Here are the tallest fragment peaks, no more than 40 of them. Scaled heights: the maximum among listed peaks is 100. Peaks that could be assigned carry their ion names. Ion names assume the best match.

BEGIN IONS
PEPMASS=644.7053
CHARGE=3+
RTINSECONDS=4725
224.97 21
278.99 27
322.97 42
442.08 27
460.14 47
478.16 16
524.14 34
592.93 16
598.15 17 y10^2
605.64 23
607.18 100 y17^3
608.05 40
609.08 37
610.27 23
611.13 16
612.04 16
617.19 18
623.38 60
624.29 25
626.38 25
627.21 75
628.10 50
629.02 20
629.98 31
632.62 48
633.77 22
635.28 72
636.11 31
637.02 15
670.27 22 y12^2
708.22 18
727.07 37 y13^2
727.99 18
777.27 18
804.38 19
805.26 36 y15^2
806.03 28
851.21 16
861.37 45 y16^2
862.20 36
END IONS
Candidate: LPLGVIGSPLEM(ox)ILQHAK
Match probability: 0.90
Lower-ranked matches: none found
PTMs: oxidation on M12
Monoisotopic mass: 1931.0914 Da
Bonds covered: 6 of 17
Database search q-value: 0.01
Neutral mass: 1931.094 Da

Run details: Peptides were produced with trypsin as the protease. Fragmentation was done with CID. Fragment m/z values are accurate only to about 0.5.